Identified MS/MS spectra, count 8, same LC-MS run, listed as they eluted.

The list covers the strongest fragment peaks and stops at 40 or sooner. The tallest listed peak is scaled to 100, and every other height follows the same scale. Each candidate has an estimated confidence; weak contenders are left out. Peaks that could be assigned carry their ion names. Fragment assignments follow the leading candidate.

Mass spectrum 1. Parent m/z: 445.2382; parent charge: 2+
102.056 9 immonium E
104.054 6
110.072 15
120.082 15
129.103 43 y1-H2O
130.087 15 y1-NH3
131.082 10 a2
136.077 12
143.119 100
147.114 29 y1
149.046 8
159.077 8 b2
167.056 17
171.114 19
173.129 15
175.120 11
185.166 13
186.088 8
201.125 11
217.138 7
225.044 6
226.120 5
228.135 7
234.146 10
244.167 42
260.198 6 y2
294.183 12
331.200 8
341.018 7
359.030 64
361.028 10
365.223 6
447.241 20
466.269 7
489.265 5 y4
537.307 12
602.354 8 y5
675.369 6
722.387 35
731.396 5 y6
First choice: ASELDNLK (good, 90%)
Mods: none
Chemical formula: C37H64N10O15
Theoretical neutral mass: 888.4553 Da
Share of listed intensity explained: 21%
Bond coverage: 5 of 7

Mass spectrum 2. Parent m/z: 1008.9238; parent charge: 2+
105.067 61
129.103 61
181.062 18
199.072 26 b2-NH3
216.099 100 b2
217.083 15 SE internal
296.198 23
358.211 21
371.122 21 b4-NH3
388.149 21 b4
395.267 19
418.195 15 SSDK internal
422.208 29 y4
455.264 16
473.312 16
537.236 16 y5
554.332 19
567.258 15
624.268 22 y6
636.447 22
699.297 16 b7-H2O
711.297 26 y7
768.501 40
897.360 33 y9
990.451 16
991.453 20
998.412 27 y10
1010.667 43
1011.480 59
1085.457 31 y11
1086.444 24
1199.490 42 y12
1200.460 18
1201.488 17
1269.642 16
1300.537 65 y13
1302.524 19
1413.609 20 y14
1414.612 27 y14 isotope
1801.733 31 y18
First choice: SQGDSELTNSTGESSDKGSM (firm, 99%)
Mods: none
Chemical formula: C76H125N23O39S
Theoretical neutral mass: 2015.8226 Da
Share of listed intensity explained: 51%
Bond coverage: 12 of 19

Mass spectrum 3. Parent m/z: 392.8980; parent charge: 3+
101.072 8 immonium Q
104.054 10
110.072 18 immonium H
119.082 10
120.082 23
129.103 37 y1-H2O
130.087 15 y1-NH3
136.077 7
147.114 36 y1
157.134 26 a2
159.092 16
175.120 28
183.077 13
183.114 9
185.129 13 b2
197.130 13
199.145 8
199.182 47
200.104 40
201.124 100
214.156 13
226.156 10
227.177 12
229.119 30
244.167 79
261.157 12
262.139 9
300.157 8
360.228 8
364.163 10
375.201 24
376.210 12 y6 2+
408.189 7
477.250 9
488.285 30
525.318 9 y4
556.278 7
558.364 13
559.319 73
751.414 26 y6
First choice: IAQLPEHLQK (good, 90%)
Mods: none
Chemical formula: C53H89N15O15
Theoretical neutral mass: 1175.6663 Da
Share of listed intensity explained: 23%
Bond coverage: 4 of 9

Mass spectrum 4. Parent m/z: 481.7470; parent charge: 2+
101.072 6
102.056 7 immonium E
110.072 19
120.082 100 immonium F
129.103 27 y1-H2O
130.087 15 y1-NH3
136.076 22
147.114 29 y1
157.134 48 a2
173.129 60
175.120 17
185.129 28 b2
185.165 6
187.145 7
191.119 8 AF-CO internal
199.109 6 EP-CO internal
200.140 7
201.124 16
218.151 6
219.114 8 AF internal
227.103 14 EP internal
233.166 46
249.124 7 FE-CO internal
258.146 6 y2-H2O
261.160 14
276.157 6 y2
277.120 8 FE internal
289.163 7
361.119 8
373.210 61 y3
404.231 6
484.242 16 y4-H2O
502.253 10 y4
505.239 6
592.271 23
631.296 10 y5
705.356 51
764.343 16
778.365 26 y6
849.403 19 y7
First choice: LAFEEPEK (firm, 99%)
Mods: none
Chemical formula: C44H67N9O15
Theoretical neutral mass: 961.4757 Da
Share of listed intensity explained: 57%
Bond coverage: 7 of 7

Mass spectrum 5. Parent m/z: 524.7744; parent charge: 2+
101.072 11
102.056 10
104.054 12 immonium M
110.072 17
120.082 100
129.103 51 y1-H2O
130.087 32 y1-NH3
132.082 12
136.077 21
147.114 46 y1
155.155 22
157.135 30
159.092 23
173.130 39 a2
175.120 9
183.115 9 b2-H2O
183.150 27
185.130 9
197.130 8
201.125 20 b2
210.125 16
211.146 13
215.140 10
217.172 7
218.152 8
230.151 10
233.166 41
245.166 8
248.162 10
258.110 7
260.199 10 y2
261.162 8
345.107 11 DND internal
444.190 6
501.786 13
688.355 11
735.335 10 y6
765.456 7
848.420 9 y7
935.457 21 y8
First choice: ISLDNDMIK (firm, 99%)
Mods: none
Chemical formula: C44H77N11O16S
Theoretical neutral mass: 1047.5270 Da
Share of listed intensity explained: 36%
Bond coverage: 5 of 8

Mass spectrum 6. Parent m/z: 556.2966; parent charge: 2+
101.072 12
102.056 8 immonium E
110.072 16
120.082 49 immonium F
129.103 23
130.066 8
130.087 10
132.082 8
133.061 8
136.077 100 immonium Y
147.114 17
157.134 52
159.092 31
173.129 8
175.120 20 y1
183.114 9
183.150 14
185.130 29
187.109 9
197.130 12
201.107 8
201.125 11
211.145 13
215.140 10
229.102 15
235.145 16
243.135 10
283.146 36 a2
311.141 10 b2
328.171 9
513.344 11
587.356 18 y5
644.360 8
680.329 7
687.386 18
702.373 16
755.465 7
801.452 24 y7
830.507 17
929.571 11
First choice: YFVDGLLER (firm, 98%)
Mods: none
Chemical formula: C52H78N12O15
Theoretical neutral mass: 1110.5710 Da
Share of listed intensity explained: 37%
Bond coverage: 3 of 8

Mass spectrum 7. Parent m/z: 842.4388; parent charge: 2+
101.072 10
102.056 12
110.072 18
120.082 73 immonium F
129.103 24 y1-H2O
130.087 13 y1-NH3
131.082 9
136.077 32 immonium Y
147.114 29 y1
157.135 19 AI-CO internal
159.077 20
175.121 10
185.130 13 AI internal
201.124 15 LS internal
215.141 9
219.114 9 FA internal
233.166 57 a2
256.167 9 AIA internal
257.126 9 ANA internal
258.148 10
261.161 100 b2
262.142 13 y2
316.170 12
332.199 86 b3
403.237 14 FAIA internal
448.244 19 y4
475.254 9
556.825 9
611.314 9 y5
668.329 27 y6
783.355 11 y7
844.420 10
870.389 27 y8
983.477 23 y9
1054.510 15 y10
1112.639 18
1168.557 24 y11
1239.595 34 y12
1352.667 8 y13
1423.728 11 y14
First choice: LFAIANALSDGYSVDK (firm, 99%)
Mods: none
Chemical formula: C76H118N18O25
Theoretical neutral mass: 1682.8516 Da
Share of listed intensity explained: 82%
Bond coverage: 13 of 15

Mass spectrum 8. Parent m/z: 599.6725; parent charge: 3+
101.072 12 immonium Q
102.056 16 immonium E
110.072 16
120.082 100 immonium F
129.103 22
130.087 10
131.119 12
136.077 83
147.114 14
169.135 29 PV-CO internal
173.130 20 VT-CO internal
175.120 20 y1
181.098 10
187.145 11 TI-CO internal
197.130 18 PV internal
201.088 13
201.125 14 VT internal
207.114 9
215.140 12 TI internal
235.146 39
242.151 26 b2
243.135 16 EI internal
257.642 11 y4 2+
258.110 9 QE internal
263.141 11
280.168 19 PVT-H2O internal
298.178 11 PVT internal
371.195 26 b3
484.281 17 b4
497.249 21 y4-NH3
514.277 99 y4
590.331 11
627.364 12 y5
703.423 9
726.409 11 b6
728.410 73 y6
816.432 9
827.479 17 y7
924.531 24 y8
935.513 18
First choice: LQEIIEFPVTIPNQR (firm, 99%)
Mods: none
Chemical formula: C82H133N21O24
Theoretical neutral mass: 1795.9832 Da
Share of listed intensity explained: 69%
Bond coverage: 10 of 14

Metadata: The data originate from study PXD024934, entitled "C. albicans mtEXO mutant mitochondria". The biological material was derived from Candida albicans. Recorded for this sample: material: isolated mitochondria; extract: FASP trypsin digest. Proteins were digested with trypsin. Fragmentation by HCD; spectra measured on LTQ Orbitrap Elite.